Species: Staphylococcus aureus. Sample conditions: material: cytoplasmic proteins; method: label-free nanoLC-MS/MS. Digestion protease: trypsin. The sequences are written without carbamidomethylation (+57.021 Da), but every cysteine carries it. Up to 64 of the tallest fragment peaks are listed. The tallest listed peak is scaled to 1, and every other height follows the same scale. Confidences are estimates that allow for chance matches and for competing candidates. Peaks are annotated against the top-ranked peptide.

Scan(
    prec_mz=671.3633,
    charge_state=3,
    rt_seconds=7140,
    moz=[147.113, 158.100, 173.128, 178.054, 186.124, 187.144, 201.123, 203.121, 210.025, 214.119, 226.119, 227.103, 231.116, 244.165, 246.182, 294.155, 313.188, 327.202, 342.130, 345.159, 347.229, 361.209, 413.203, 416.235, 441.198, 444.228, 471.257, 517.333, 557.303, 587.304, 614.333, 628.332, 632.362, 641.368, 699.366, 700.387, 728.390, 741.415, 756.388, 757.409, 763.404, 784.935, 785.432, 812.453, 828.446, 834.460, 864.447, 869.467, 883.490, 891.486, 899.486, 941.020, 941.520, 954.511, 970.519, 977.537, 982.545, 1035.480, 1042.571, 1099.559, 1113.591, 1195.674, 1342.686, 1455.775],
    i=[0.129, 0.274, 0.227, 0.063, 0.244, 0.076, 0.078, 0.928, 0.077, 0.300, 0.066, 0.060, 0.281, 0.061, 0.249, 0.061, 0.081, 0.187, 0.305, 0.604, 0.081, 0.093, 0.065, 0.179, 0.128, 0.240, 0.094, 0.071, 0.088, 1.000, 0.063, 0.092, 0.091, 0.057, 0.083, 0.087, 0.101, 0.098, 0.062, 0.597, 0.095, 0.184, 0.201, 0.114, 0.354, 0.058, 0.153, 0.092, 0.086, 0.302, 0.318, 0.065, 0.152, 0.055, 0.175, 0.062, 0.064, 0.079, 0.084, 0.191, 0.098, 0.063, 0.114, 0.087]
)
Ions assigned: y5 587.304, a2 203.121, b3 345.159, y7 757.409, y8 828.446, y9 899.486, int. PED 342.130, y17^2+ 891.486, int. VN 214.119, b2 231.116, y2 246.182, int. VN-CO 186.124, b4 444.228, b7 785.432, y11 1099.559, int. NVI 327.202, y15^2+ 784.935, a4 416.235, y10 970.519, y1 147.113, int. PEDV 441.198, y13 1342.686, y14^2+ 728.390, b10 1113.591, y3 361.209, b12^2+ 628.332, y6 700.387, y14 1455.775, b9 1042.571, int. VNV 313.188, y18^2+ 941.020, y12^2+ 614.333, y5^2+ 294.155, int. PE 227.103, y16^2+ 834.460
Possible identities:
  MVNVILDKEAAAGLPEDVK (0.99)
PTMs: none
Molecular formula: C88H150N22O29S
Calculated monoisotopic mass: 2011.0660 Da
Backbone bonds with an ion: 17 of 18
Precursor neutral mass: 2011.068 Da